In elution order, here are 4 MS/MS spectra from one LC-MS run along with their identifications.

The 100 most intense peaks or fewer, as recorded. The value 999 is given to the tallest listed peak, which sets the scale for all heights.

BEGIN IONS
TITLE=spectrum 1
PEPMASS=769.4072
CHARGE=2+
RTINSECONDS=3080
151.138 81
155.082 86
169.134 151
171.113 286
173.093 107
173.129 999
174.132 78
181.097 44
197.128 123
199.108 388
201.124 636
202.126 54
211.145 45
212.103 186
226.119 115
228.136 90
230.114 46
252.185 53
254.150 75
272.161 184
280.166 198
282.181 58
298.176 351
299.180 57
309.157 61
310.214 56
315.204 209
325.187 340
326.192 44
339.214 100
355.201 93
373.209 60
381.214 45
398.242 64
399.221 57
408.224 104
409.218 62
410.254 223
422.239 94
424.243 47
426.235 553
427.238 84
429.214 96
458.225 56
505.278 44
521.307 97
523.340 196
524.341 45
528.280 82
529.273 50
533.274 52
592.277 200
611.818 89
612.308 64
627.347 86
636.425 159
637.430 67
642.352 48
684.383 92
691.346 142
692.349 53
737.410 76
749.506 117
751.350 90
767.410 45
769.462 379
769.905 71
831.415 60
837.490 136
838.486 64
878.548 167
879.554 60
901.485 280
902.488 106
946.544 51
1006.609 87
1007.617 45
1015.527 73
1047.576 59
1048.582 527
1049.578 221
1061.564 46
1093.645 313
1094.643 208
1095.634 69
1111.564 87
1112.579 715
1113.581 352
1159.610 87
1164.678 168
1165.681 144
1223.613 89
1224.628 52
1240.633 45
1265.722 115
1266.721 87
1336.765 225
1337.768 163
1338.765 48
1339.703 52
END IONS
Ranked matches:
- TPVQPNPIVYM[Oxidation]MK[Label:2H(4)] 99%
Modified residues: oxidation on M11 and a SILAC label on K13 | Monoisotopic mass: 1536.7982 Da | Source protein: NADH dehydrogenase [ubiquinone] 1 beta subcomplex subunit 10 (NDUFB10, O96000) | Observed mass: 1536.800 Da | Order not fixed by the main ion series: T1-P2, P7-I8
Fragment annotation: 151.138: y1 | 171.113: a2 | 181.097: b2-H2O | 199.108: b2 | 280.166: b3-H2O | 282.181: y2 | 298.176: b3 | 299.180: b3 iso1 | 309.157: internal PNP | 310.214: internal PIV | 325.187: internal PVQ | 326.192: internal PVQ iso1 | 398.242: a4 | 408.224: b4-H2O | 422.239: internal PVQP | 426.235: b4 | 427.238: b4 iso1 | 429.214: y3 | 505.278: b5-H2O | 521.307: internal PNPIV | 528.280: y4-CH4SO | 592.277: y4 | 612.308: y10-NH3^2+ | 627.347: y5-CH4SO | 691.346: y5 | 692.349: y5 iso1 | 737.410: prec-CH4SO^2+ | 751.350: internal PIVYM[Oxidation]M | 837.490: y7-CH4SO | 838.486: y7-CH4SO iso1 | 901.485: y7 | 902.488: y7 iso1 | 946.544: b9 | 1015.527: y8 | 1048.582: y9-CH4SO | 1049.578: y9-CH4SO iso1 | 1112.579: y9 | 1113.581: y9 iso1 | 1223.613: y10-NH3 | 1240.633: y10 | 1339.703: y11

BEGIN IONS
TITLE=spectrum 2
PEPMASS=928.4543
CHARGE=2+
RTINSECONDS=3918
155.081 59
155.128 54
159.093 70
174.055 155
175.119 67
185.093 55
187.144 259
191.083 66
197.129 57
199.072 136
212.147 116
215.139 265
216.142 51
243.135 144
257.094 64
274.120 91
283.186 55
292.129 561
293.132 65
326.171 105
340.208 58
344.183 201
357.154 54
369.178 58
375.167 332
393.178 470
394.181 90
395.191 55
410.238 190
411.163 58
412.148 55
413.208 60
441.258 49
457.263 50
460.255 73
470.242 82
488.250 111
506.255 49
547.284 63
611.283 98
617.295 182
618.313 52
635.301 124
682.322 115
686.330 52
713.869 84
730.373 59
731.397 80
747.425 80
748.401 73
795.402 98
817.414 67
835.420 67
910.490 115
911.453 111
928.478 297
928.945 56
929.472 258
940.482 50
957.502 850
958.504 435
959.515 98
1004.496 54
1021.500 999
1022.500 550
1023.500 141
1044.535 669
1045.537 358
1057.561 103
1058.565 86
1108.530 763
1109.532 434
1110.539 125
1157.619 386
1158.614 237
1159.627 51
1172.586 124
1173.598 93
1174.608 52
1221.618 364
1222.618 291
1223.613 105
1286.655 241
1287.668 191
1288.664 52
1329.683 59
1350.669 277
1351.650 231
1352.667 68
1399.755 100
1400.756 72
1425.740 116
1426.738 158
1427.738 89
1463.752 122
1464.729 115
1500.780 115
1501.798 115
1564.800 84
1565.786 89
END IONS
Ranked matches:
- TW[Trp->Kynurenin]TLELSPELASM[Oxidation]TTR 90%
Modified residues: oxidation to kynurenine on W2 and oxidation on M13 | Monoisotopic mass: 1854.9033 Da | Source protein: Nuclear pore complex protein Nup205 (NUP205, Q92621) | Observed mass: 1854.894 Da | Order not fixed by the main ion series: T1-W2, P8-E9, S12-T15
Fragment annotation: 159.093: immonium W | 175.119: y1 | 185.093: internal SP | 187.144: internal TL-CO | 197.129: internal TL-H2O | 215.139: internal TL | 216.142: internal TL iso1 | 243.135: internal LE | 274.120: b2-H2O | 292.129: b2 | 293.132: b2 iso1 | 326.171: internal TLE-H2O | 344.183: internal TLE | 375.167: b3-H2O | 393.178: b3 | 394.181: b3 iso1 | 457.263: internal TLEL | 460.255: y4-CH4SO | 488.250: b4-H2O | 506.255: b4 | 547.284: y5-CH4SO | 611.283: y5 | 617.295: b5-H2O | 635.301: b5 | 682.322: y6 | 730.373: b6-H2O | 748.401: b6 | 795.402: y7 | 817.414: b7-H2O | 835.420: b7 | 957.502: y9-CH4SO | 958.504: y9-CH4SO iso1 | 959.515: y9-CH4SO iso2 | 1021.500: y9 | 1022.500: y9 iso1 | 1023.500: y9 iso2 | 1044.535: y10-CH4SO | 1045.537: y10-CH4SO iso1 | 1108.530: y10 | 1109.532: y10 iso1 | 1110.539: y10 iso2 | 1157.619: y11-CH4SO | 1158.614: y11-CH4SO iso1 | 1159.627: y11-CH4SO iso2 | 1221.618: y11 | 1222.618: y11 iso1 | 1223.613: y11 iso2 | 1286.655: y12-CH4SO | 1287.668: y12-CH4SO iso1 | 1288.664: y12-CH4SO iso2 | 1350.669: y12 | 1463.752: y13 | 1564.800: y14

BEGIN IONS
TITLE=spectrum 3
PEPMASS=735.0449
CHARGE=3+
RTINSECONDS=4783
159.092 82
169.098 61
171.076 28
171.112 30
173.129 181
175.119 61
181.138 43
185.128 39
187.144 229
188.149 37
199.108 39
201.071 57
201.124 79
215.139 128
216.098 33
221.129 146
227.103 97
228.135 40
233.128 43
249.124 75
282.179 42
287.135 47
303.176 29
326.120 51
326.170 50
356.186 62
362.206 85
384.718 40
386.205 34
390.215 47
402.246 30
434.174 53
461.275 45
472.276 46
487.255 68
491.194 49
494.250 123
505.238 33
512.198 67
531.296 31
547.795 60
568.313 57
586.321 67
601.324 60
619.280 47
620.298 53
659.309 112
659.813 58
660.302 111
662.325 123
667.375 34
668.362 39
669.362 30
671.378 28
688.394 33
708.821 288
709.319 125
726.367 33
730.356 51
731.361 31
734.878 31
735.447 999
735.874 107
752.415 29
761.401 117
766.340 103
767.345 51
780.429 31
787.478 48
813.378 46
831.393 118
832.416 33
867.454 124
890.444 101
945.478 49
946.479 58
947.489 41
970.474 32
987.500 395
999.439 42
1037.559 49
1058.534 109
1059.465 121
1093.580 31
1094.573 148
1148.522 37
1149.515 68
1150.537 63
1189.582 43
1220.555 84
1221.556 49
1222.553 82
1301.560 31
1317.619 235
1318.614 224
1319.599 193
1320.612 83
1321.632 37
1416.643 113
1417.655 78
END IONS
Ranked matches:
- TLFVLNVPPYC[+125.0477]TEESLSR[+10.0083] 90%
Source protein: Ribosomal RNA-processing protein 7 homolog A (RRP7A, Q9Y3A4) | Observed mass: 2202.113 Da
Fragment annotation: 185.128: y1 | 187.144: a2 | 188.149: a2 iso1 | 215.139: b2 | 362.206: b3 | 461.275: b4 | 472.276: y4 | 601.324: y5 | 660.302: y10^2+ | 671.378: b6-NH3 | 688.394: b6 | 708.821: y11^2+ | 709.319: y11^2+ iso1 | 730.356: y6 | 731.361: y6 iso1 | 787.478: b7 | 831.393: y7 | 1059.465: y8 | 1222.553: y9 | 1301.560: y10-H2O | 1319.599: y10 | 1320.612: y10 iso1 | 1416.643: y11 | 1417.655: y11 iso1

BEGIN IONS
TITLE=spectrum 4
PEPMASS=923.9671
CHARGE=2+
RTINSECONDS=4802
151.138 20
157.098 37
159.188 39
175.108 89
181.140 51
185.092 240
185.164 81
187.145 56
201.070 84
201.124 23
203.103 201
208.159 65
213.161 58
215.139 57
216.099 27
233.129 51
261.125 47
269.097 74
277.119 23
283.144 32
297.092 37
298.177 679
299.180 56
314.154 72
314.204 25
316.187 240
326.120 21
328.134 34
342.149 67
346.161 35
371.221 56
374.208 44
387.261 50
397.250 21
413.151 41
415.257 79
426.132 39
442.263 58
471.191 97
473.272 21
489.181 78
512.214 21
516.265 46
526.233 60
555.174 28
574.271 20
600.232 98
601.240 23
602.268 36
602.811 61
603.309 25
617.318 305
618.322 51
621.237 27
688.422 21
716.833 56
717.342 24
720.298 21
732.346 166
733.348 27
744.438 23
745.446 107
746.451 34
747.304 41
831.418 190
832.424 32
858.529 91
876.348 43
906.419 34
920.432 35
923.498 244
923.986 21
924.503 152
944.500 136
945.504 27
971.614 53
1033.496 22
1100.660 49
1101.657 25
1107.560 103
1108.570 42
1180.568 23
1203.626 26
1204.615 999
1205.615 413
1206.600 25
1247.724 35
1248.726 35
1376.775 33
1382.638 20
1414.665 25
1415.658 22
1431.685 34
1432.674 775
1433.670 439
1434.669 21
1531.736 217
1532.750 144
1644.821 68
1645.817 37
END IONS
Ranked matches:
- TTLVC[+125.0477]PYLVDTGMFR[+6.0201] 90%
Source protein: Retinol dehydrogenase 10 (RDH10, Q8IZV5) | Observed mass: 1845.920 Da
Fragment annotation: 175.108: a2 | 181.140: y1 | 185.092: b2-H2O | 185.164: internal LV-CO | 187.145: internal TL-CO | 203.103: b2 | 213.161: internal LV | 215.139: internal TL | 233.129: internal PY-CO | 261.125: internal PY | 298.177: b3-H2O | 299.180: b3-H2O iso1 | 316.187: b3 | 326.120: internal C[+125.0477]P | 328.134: internal VC[+125.0477] | 374.208: internal PYL | 387.261: a4 | 397.250: b4-H2O | 415.257: b4 | 489.181: internal C[+125.0477]PY | 516.265: y4 | 602.268: internal C[+125.0477]PYL | 602.811: y10^2+ | 603.309: y10^2+ iso1 | 617.318: y5 | 618.322: y5 iso1 | 716.833: y11^2+ | 732.346: y6 | 733.348: y6 iso1 | 831.418: y7 | 832.424: y7 iso1 | 944.500: y8 | 945.504: y8 iso1 | 1107.560: y9 | 1108.570: y9 iso1 | 1204.615: y10 | 1205.615: y10 iso1 | 1414.665: y11-H2O | 1415.658: y11-H2O iso1 | 1432.674: y11 | 1433.670: y11 iso1 | 1434.669: y11 iso2 | 1531.736: y12 | 1532.750: y12 iso1 | 1644.821: y13 | 1645.817: y13 iso1

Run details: Taxon: Homo sapiens. Recorded for this sample: strain: HAP1; material: cells; dose: 5 µM; time: 4 hours; extract: diGly (ubiquitin remnant) peptide enrichment. Enzyme: trypsin. MS/MS on Q Exactive Plus, fragmentation by HCD.